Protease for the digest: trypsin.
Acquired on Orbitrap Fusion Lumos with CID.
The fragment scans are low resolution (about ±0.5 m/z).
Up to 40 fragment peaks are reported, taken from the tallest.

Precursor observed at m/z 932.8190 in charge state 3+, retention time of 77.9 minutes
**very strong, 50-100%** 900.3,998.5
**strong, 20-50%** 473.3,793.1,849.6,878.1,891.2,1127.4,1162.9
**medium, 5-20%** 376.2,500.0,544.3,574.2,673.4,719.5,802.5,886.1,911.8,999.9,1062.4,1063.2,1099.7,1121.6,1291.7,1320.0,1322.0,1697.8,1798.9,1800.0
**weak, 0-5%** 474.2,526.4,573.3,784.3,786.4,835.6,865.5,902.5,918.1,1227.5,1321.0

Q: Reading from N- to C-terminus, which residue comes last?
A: Lysine (K)

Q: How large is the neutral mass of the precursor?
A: 2795.435 Da, calculated as (m/z − 1.00728) × 3.

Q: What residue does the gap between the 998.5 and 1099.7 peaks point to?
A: The residue mass of threonine (T) is 101.0, which matches the gap of 101.2.

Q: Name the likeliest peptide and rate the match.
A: (tmt)-SYGPRPEEYEFLTPVEEAPK(tmt), probability 99%

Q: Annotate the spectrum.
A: {"900.3": "b(13)++", "998.5": "y(7)", "849.6": "b(12)++", "1162.9": "b(18)++", "473.3": "y(2)", "891.2": "y(13)++", "1127.4": "b(17)++", "793.1": "b(11)++", "719.5": "b(10)++", "802.5": "y(5)", "673.4": "y(4)", "544.3": "y(3)", "1099.7": "y(8)", "1121.6": "y(17)-H2O++", "1800.0": "b(13) 13C", "1798.9": "b(13)", "1062.4": "b(16)++", "376.2": "y(1)", "500.0": "y(7)++", "1697.8": "b(12)", "474.2": "y(2) 13C", "573.3": "b(8)++", "526.4": "y(3)-H2O"}

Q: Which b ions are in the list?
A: b8, b10, b11, b12, b13, b16, b17 and b18.

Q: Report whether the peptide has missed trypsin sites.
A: No.

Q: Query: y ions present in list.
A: y1, y2, y3, y4, y5, y7, y8 and y13.

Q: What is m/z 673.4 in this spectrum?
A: The peak at m/z 673.4 is the ion y(4), which here means the last 4 residues (EAPK), charge 1+.